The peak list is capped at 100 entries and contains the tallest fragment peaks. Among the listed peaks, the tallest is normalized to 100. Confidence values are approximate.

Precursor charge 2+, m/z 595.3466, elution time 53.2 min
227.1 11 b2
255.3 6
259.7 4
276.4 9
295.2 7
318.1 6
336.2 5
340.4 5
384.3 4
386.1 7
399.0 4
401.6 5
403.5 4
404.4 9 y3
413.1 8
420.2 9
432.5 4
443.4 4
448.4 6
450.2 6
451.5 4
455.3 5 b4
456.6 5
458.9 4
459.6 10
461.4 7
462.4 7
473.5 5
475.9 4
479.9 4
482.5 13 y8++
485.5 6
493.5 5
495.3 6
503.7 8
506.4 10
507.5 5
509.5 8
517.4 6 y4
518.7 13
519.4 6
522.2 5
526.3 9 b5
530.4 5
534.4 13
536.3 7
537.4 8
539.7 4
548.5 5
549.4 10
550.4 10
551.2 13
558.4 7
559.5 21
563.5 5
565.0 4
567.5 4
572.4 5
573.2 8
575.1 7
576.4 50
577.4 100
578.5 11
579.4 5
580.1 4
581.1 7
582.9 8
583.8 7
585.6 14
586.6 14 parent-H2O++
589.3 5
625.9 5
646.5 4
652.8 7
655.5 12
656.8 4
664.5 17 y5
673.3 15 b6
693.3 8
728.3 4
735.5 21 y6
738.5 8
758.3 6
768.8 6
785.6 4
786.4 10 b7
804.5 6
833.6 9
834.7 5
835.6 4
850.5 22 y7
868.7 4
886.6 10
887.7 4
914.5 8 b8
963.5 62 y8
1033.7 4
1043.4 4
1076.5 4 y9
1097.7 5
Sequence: LLIDAFLQEK
Conf.: 99%
Modifications: none
Formula: C56H92N12O16
Theoretical neutral mass: 1188.6754 Da
Matched intensity: 25%
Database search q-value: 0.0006
Protein: Procyclin-associated gene 2 (PAG2) polypeptide, putative (Tb10.70.1300, Q38B35)
Order taken from the database: E9-K10

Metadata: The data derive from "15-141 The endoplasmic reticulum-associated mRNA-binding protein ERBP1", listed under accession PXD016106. Sample organism: Trypanosoma brucei. Proteolysis: trypsin. Acquisition details: instrument LTQ Orbitrap, fragmentation CID. The fragment scans are low resolution (about ±0.5 m/z).